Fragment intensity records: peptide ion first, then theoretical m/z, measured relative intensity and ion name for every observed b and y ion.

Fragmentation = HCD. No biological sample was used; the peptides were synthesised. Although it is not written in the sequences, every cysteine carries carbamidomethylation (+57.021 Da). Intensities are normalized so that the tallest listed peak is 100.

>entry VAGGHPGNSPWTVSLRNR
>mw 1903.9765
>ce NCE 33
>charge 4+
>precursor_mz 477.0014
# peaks
171.113,3.7 = b2
175.119,2.4 = y1
289.162,0.8 = y2
323.193,0.4 = y5²⁺
372.727,0.6 = y6²⁺
376.881,0.3 = y9³⁺
422.215,0.7 = b5
423.251,2.0 = y7²⁺
495.264,4.2 = y13³⁺
516.291,2.2 = y8²⁺
540.950,2.4 = y14³⁺
559.957,0.4 = y15³⁺
564.817,7.0 = y9²⁺
578.964,7.0 = y16³⁺
602.643,15.8 = y17³⁺
608.333,3.8 = y10²⁺
645.379,1.2 = y5
665.355,3.5 = y11²⁺
693.865,12.8 = y12²⁺
742.392,100.0 = y13²⁺
744.448,0.8 = y6
777.364,0.4 = b9
839.432,0.6 = y15²⁺
845.495,0.8 = y7
1128.627,0.6 = y9

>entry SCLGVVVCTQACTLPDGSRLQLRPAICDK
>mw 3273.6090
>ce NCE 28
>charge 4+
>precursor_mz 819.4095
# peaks
147.113,17.0 = y1
248.070,100.0 = b2
268.131,7.4 = y4²⁺
361.154,24.7 = b3
418.175,32.7 = b4
517.244,36.8 = b5
575.974,4.1 = y15³⁺
616.312,17.6 = b6
703.344,10.2 = y6
757.417,47.1 = y13²⁺
767.060,9.3 = y20³⁺
800.742,15.3 = y21³⁺
814.930,6.9 = y14²⁺
854.086,42.5 = y22³⁺
859.445,5.8 = y7
863.457,51.9 = y15²⁺
887.109,41.8 = y23³⁺
970.523,26.5 = y17²⁺
972.161,11.5 = y26³⁺
1043.508,8.9 = b28³⁺
1050.538,41.6 = y18²⁺
1086.057,59.4 = y19²⁺
1150.086,28.7 = y20²⁺
1200.610,42.1 = y21²⁺
1280.625,42.1 = y22²⁺
1330.159,21.4 = y23²⁺

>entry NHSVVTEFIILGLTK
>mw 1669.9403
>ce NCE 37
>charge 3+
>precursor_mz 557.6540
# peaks
147.113,17.0 = y1
248.160,53.1 = y2
252.109,52.9 = b2
339.141,22.0 = b3
361.245,9.8 = y3
418.266,81.7 = y4
438.210,44.4 = b4
531.350,80.1 = y5
537.278,46.9 = b5
638.326,14.3 = b6
644.434,100.0 = y6
757.518,36.5 = y7
767.368,54.4 = b7
904.587,16.3 = y8
914.437,47.2 = b8
1027.521,11.0 = b9

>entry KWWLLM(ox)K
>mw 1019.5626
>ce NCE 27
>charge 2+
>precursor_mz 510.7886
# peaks
147.113,22.8 = y1
294.148,34.6 = y2
315.182,14.6 = b2
364.218,1.7 = b5²⁺
407.232,28.4 = y3
437.736,2.3 = b6²⁺
446.741,5.4 = y6²⁺
501.261,10.9 = b3
520.316,29.3 = y4
614.345,12.8 = b4
706.396,100.0 = y5
727.429,19.1 = b5
874.464,10.6 = b6
892.475,99.4 = y6

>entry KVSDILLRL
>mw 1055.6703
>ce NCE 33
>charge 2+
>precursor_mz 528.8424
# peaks
132.102,0.5 = y1
228.171,6.7 = b2
288.203,2.5 = y2
315.203,1.3 = b3
401.287,4.1 = y3
430.230,3.6 = b4
463.295,2.8 = b8²⁺
514.371,10.7 = y4
543.314,1.4 = b5
627.455,21.8 = y5
656.398,1.1 = b6
742.482,10.2 = y6
769.482,0.9 = b7
829.514,100.0 = y7
928.583,41.9 = y8

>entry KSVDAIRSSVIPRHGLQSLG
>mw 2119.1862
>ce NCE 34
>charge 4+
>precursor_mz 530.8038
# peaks
189.123,32.9 = y2
216.134,6.1 = b2
276.155,3.9 = y3
385.730,5.0 = b7²⁺
430.230,9.5 = b4
472.762,13.8 = b9²⁺
516.299,5.7 = b14³⁺
522.296,22.3 = b10²⁺
535.306,29.8 = b15³⁺
564.329,12.1 = y16³⁺
573.000,69.7 = b16³⁺
578.838,10.8 = b11²⁺
615.687,100.0 = b17³⁺
635.694,10.0 = y18³⁺
644.697,41.8 = b18³⁺
711.378,8.7 = y7
802.455,6.6 = b15²⁺
845.989,7.5 = y16²⁺
858.997,48.9 = b16²⁺
903.503,9.2 = y17²⁺
923.026,8.6 = b17²⁺

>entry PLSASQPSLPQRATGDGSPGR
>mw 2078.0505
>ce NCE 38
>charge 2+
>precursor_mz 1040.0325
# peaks
175.119,16.5 = y1
211.144,16.7 = b2
298.176,22.9 = b3
329.193,17.1 = y3
369.213,9.7 = b4
456.245,6.8 = b5
473.247,100.0 = y5
584.304,6.0 = b6
599.800,6.4 = y12²⁺
746.343,4.0 = y8
748.384,9.3 = y15²⁺
768.389,2.7 = b8
812.414,3.0 = y16²⁺
817.380,7.2 = y9
1606.818,28.8 = b16

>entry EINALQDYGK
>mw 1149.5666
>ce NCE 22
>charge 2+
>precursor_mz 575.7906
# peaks
147.113,7.6 = y1
204.134,29.3 = y2
243.134,53.6 = b2
357.177,23.9 = b3
367.198,16.5 = y3
428.214,19.6 = b4
454.727,31.1 = y8²⁺
482.225,71.9 = y4
541.298,20.1 = b5
610.283,100.0 = y5
669.357,21.1 = b6
723.367,79.2 = y6
794.404,36.2 = y7
908.447,87.4 = y8

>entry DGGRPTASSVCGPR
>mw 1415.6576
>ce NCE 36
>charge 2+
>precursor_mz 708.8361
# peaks
175.119,3.2 = y1
329.193,3.0 = y3
386.178,15.9 = b4
516.251,2.8 = y10²⁺
651.323,100.0 = y13²⁺
675.324,3.1 = y6
762.356,7.7 = y7
833.393,7.6 = y8
934.441,8.1 = y9
1031.494,51.1 = y10
1088.479,3.6 = b11

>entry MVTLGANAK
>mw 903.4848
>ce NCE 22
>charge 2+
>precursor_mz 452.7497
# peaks
147.113,0.7 = y1
218.150,1.1 = y2
231.116,38.1 = b2
332.164,9.9 = b3
337.695,4.0 = y7²⁺
387.229,1.8 = y8²⁺
403.230,1.2 = y4
445.248,0.9 = b4
460.251,25.4 = y5
573.336,16.5 = y6
674.383,100.0 = y7
773.452,11.6 = y8

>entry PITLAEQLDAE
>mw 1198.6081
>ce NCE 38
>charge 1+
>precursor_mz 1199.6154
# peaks
148.060,2.8 = y1
211.144,55.5 = b2
219.098,3.2 = y2
312.192,100.0 = b3
334.124,0.9 = y3
425.276,22.8 = b4
447.209,0.6 = y4
496.313,12.5 = b5
625.356,7.7 = b6
753.414,2.3 = b7
981.525,0.4 = b9